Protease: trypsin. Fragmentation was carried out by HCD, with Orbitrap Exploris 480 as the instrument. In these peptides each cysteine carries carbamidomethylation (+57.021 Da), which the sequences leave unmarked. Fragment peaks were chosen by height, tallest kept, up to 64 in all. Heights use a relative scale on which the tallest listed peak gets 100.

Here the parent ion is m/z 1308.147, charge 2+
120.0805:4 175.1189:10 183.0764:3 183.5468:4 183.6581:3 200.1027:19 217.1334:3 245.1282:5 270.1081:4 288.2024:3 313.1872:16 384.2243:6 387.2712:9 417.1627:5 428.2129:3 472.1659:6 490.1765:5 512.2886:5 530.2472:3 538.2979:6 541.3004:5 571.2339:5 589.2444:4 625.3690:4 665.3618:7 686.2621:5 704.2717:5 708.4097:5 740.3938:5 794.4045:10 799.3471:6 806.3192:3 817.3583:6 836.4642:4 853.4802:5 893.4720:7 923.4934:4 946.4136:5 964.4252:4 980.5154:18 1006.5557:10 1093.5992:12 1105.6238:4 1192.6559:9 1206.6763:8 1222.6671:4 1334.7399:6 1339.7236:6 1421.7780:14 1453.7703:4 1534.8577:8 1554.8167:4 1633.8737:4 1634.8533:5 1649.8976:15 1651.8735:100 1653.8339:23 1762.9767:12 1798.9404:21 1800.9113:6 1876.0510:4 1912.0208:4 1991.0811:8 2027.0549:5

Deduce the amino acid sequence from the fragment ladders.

The precursor ion at m/z 1308.147 carries charge 2+, so its neutral mass is 2614.279 Da.

In the y series, reading runs from the C-terminus and begins at water plus a proton (19.018):
y1 175.1189: +156.1011 = R
y2 288.2024: +113.0835 = L/I
y3 387.2712: +99.0688 = V
y5 665.3618: +278.0906 = a gap that fits D + Y, or F + M, or M + M(+15.99) (order open)
y6 794.4045: +129.0427 = E
y7 893.4720: +99.0675 = V
y8 1006.5557: +113.0837 = L/I
y9 1105.6238: +99.0681 = V
y10 1192.6559: +87.0321 = S
y11 1339.7236: +147.0677 = F
y12 1453.7703: +114.0467 = N
y13 1554.8167: +101.0464 = T
y14 1651.8735: +97.0568 = P
y15 1798.9404: +147.0669 = F
y16 1912.0208: +113.0804 = L/I
y17 2027.0549: +115.0341 = D
From: last y ion; to: whole peptide (MH+); difference: 588.23 = residues not identified by this step

b series, reading in from the N-terminus, initial value a proton (1.007):
b? 490.1765: +489.1692 = residues not identified by this step
b? 589.2444: +99.0679 = V
b? 704.2717: +115.0273 = D
b? 817.3583: +113.0866 = L/I
b? 964.4252: +147.0669 = F

Sequence with mass gaps: <gap 489.1692>VDLFPTNFSVLVE<gap 278.0906>VLR. Each L may be isoleucine.

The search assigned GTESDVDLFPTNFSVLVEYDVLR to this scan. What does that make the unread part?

GTESD accounts for the 489.1692 gap (calc. 489.171).
YD accounts for the 278.0906 gap (calc. 278.090).
The whole peptide comes to 2614.280 Da, against 2614.279 measured.

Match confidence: almost certain, 99%
Ion assignments: 120.0805 [imm F], 175.1189 [y1], 217.1334 [FP-CO internal], 245.1282 [FP internal], 270.1081 [b3-H2O], 288.2024 [y2], 387.2712 [y3], 417.1627 [SDVD internal], 472.1659 [b5-H2O], 490.1765 [b5], 571.2339 [b6-H2O], 589.2444 [b6], 665.3618 [y5], 686.2621 [b7-H2O], 704.2717 [b7], 794.4045 [y6], 799.3471 [b8-H2O], 817.3583 [b8], 893.4720 [y7], 946.4136 [b9-H2O], 964.4252 [b9], 1006.5557 [y8], 1105.6238 [y9], 1192.6559 [y10], 1339.7236 [y11], 1453.7703 [y12], 1554.8167 [y13], 1634.8533 [y14-NH3], 1651.8735 [y14], 1798.9404 [y15], 1912.0208 [y16], 2027.0549 [y17]